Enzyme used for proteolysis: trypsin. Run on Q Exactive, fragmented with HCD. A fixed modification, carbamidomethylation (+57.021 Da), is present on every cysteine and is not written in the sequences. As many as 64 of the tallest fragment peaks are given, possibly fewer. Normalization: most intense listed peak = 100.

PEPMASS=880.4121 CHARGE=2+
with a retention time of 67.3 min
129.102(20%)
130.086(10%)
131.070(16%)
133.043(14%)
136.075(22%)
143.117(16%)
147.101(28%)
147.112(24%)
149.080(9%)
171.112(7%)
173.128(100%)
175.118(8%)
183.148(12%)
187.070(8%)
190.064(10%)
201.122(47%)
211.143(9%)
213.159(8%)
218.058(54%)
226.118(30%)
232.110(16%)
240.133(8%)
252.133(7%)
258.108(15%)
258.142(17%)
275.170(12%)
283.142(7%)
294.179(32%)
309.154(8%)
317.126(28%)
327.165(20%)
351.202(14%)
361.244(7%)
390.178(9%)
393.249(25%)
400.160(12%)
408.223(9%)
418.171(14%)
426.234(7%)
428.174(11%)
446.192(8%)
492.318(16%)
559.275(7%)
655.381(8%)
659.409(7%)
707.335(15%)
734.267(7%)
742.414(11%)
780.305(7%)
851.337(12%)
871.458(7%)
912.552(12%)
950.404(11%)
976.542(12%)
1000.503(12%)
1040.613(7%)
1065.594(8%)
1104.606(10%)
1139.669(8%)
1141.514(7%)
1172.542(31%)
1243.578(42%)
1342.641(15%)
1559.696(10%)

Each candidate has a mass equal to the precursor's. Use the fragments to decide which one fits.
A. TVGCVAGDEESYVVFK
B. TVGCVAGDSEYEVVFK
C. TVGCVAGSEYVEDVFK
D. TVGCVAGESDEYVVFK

Result: A, TVGCVAGDEESYVVFK. The matched b and y ions number 15 for A, 12 for B, 10 for C and 12 for D.

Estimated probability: 99%
Peak labels:
147.11	y1
294.18	y2
393.25	y3
492.32	y4
655.38	y5
742.41	y6
871.46	y7
1000.50	y8
1172.54	y10
1243.58	y11
1342.64	y12
1559.70	y14
201.12	b2
258.14	b3
418.17	b4
129.10	y1-H2O
130.09	y1-NH3
240.13	b3-H2O
400.16	b4-H2O
173.13	a2
390.18	a4
143.12	internal VA-CO
171.11	internal VA
190.06	internal GC-CO
218.06	internal GC
317.13	internal VGC
133.04	imm C(cam)
136.08	imm Y